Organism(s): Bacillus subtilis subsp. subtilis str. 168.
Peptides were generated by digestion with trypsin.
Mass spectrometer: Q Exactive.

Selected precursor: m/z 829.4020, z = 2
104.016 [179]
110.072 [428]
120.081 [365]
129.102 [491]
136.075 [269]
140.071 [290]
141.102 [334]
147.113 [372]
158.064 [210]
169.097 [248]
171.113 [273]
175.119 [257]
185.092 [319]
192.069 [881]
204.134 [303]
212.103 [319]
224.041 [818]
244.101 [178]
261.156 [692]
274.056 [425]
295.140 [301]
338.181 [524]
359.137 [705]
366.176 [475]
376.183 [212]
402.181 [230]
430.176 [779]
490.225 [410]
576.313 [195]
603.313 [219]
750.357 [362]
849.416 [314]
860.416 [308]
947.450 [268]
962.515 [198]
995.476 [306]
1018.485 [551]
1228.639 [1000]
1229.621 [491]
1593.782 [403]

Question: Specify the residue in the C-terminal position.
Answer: K, that is, lysine.

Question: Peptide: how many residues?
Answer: It contains 17 residues.

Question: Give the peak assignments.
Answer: 147.113 y1, 204.134 y2, 261.156 y3, 376.183 y4, 490.225 y5, 603.313 y6, 860.416 y8, 947.450 y9, 1018.485 y10, 1228.639 y12, 169.097 b2, 430.176 b5, 129.102 y1-H2O, 366.176 b5-CH4SO, 576.313 b7-CH4SO, 141.102 a2, 402.181 a5, 212.103 internal-PGG, 359.137 internal-PGGM(+15.99)

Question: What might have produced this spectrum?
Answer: APGGM(+15.99)PIASWALNDGGK
Posterior probability: 98%

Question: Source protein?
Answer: Uncharacterized protein YwcH (ywcH, P39606), residues 109 to 125.

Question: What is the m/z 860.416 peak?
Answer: Ion y8 is the peak at m/z 860.416: the last 8 residues (WALNDGGK), charge 1+.

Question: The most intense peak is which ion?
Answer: The signal at m/z 1228.639 corresponds to y12, namely the last 12 residues (PIASWALNDGGK), charge 1+.

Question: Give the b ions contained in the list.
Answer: b2 and b5.